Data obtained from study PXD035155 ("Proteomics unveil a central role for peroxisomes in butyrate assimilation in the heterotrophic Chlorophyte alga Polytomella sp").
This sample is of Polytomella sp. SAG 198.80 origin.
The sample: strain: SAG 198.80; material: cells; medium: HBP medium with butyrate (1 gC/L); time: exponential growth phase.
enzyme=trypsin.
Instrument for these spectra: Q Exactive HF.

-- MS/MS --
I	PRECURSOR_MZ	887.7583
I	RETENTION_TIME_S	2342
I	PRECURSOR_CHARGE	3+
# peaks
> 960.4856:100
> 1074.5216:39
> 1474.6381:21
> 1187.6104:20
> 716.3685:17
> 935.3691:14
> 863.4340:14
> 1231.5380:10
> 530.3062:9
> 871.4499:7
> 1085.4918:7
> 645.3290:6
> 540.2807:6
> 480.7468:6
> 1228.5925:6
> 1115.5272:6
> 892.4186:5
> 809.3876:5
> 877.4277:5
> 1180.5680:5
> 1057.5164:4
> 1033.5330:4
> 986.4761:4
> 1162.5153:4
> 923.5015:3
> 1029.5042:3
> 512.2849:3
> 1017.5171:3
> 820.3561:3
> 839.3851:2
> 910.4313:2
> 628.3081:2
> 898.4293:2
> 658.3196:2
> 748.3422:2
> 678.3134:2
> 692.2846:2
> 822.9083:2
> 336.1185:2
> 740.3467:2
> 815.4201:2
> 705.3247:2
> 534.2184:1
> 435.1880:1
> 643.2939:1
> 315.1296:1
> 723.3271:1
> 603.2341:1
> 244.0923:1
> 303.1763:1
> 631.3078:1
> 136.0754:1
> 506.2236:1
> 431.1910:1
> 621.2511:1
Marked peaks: {"960.4856": "y9", "1074.5216": "y10", "1474.6381": "b13", "1187.6104": "y11", "716.3685": "y7", "863.4340": "y8", "530.3062": "y5", "645.3290": "y6", "540.2807": "b4", "480.7468": "y9++", "892.4186": "b8-H2O", "809.3876": "b7", "512.2849": "a4", "910.4313": "b8", "628.3081": "y6-NH3", "658.3196": "internal PFADQV", "534.2184": "internal PGDTY", "315.1296": "internal AQD", "244.0923": "internal QD", "303.1763": "y3", "136.0754": "immonium Y", "431.1910": "internal PFAD", "621.2511": "internal PGDTYS"}
Top hit: KTFYPGDTYSAQDLNPFADQVAGR [strong, 90%]
Chemical formula: C119H173N31O39
Cleavages seen: 11 of 23
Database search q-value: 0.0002
Source protein: Small ribosomal subunit protein bS18c (PPAR00522_LOCUS5990, A0A7S0YAM9)
Measured neutral mass: 2660.253 Da